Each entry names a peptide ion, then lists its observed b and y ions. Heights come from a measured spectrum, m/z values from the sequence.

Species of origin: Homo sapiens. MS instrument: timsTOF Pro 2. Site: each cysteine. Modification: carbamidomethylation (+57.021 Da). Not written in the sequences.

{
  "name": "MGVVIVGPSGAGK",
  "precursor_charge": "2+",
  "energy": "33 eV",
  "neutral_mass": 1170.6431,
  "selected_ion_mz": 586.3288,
  "moz": [288.138,332.193,387.206,500.290,516.278,573.299,672.367,753.433,785.452,840.465,884.520,1025.545,1040.610],
  "I": [45,51,71,48,49,79,87,15,100,41,75,59,20],
  "ion": ["b3","y4","b4","b5","y6","y7","y8","b8","y9","b9","y10","b12","y12"]
}

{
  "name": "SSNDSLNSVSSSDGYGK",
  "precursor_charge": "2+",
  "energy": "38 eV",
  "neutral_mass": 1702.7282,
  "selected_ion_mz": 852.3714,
  "moz": [404.141,491.173,626.278,713.310,718.300,800.342,805.332,899.411,904.401,986.443,991.433,1100.485,1213.570,1415.629],
  "I": [52,53,29,49,43,74,43,100,34,55,29,45,31,23],
  "ion": ["b4","b5","y6","y7","b7","y8","b8","y9","b9","y10","b10","y11","y12","y14"]
}

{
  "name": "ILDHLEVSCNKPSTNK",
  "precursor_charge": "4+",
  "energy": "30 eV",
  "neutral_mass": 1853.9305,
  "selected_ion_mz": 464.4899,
  "moz": [261.156,337.695,362.203,449.235,479.261,518.248,546.288,674.383,688.846,703.858,721.388,788.426,820.456,907.488,948.457,1035.489],
  "I": [55,58,37,44,44,51,100,58,44,11,24,18,36,39,53,16],
  "ion": ["y2","y6^2","y3","y4","b4","y9^2","y5","y6","y12^2","b12^2","b6","y7","b7","b8","y8","y9"]
}

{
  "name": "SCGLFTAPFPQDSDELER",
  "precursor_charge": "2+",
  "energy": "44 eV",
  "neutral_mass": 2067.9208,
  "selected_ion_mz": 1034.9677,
  "moz": [417.246,418.175,546.288,565.244,666.292,737.329,748.347,834.381,863.374,981.450,1088.485,1235.554,1332.607,1403.644,1504.691,1652.690],
  "I": [47,54,68,69,61,100,66,66,28,55,38,33,47,73,40,21],
  "ion": ["y3","b4","y4","b5","b6","b7","y6","b8","y7","b9","y9","y10","y11","y12","y13","b15"]
}

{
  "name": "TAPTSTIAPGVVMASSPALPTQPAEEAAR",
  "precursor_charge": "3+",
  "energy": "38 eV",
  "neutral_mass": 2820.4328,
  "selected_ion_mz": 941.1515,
  "moz": [270.145,446.236,458.225,535.267,575.278,591.809,646.315,672.356,675.854,719.370,743.368,743.393,762.886,871.427,897.468,996.536,1040.031,1069.527,1075.549,1095.604,1182.615,1350.701,1471.746],
  "I": [7,50,29,87,32,47,8,77,50,51,49,53,38,29,37,31,100,96,39,53,50,11,32],
  "ion": ["b3","y4","b5","y10^2","y5","y11^2","y6","b7","y13^2","y14^2","y7","b8","y15^2","y8","b10","b11","y21^2","y10","y22^2","b12","y24^2","y13","b16"]
}

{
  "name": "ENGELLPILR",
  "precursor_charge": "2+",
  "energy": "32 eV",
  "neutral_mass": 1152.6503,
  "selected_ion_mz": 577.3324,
  "moz": [288.203,301.114,430.157,498.340,543.241,611.424,656.325,724.508,853.551,910.572,979.546],
  "I": [25,19,30,100,21,59,20,45,19,20,16],
  "ion": ["y2","b3","b4","y4","b5","y5","b6","y6","y7","y8","b9"]
}

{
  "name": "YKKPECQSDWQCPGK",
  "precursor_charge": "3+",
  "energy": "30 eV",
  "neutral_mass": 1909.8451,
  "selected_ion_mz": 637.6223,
  "moz": [388.181,461.218,568.756,589.276,661.795,725.825,746.303,775.356,805.840,810.351,890.383,934.445,977.415,1136.504],
  "I": [100,51,95,57,49,70,56,53,45,56,84,40,50,11],
  "ion": ["y6^2","y4","b9^2","y5","b10^2","b11^2","y12^2","y6","b12^2","y13^2","y7","b7","y8","b9"]
}

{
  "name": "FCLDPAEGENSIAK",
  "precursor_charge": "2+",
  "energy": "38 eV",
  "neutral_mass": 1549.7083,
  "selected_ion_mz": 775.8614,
  "moz": [308.106,418.266,421.190,532.309,536.217,661.352,704.307,718.373,833.350,847.416,918.453,1015.505,1019.414,1130.532,1220.489,1243.616],
  "I": [40,48,77,46,100,38,58,19,41,36,39,45,45,38,19,58],
  "ion": ["b2","y4","b3","y5","b4","y6","b6","y7","b7","y8","y9","y10","b9","y11","b11","y12"]
}

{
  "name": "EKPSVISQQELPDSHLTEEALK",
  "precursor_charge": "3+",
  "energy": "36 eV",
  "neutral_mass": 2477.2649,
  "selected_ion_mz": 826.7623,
  "moz": [258.145,460.277,514.275,541.298,563.791,620.314,654.382,676.856,690.367,741.378,741.414,803.451,869.473,912.952,940.510,1027.542,1062.545,1111.071,1142.569,1239.658,1481.748],
  "I": [29,50,62,41,62,100,52,42,35,90,10,37,37,65,37,34,54,37,24,46,15],
  "ion": ["b2","y4","y9^2","b5","b10^2","y11^2","b6","y12^2","y6","y13^2","b7","y7","b8","y16^2","y8","y9","y19^2","y20^2","y10","b11","y13"]
}